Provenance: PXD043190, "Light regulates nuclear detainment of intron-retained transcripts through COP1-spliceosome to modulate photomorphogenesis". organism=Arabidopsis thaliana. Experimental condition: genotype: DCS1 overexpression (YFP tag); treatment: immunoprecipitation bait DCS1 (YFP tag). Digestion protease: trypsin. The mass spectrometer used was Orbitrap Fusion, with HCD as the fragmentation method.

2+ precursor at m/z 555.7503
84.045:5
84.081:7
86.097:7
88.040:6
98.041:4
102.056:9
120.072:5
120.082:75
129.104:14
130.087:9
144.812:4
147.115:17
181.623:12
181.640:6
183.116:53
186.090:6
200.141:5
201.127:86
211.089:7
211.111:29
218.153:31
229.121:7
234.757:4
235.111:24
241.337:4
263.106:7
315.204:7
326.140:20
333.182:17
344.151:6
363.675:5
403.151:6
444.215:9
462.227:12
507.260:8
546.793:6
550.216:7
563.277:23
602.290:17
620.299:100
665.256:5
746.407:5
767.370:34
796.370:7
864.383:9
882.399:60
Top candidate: EVDFGTEDAK - 99%
Formula: C47H71N11O20; Calculated mass: 1109.4877 Da; Mass error: -1.5 ppm; Bond coverage: 8 of 9; Neutral mass: 1109.486 Da
Identified fragments:
* 84.045 = immonium E-H2O
* 84.081 = immonium K-NH3
* 88.040 = immonium D
* 102.056 = a1+
* 120.082 = immonium F
* 129.104 = y1-H2O+
* 130.087 = y1-NH3+
* 147.115 = y1+
* 200.141 = y2-H2O+
* 201.127 = a2+
* 211.111 = b2-H2O+
* 218.153 = y2+
* 229.121 = b2+
* 235.111 = internal DF-CO
* 263.106 = internal DF
* 326.140 = b3-H2O+
* 333.182 = y3+
* 344.151 = b3+
* 403.151 = internal GTED
* 444.215 = y4-H2O+
* 462.227 = y4+
* 563.277 = y5+
* 602.290 = y6-H2O+
* 620.299 = y6+
* 767.370 = y7+
* 864.383 = y8-H2O+
* 882.399 = y8+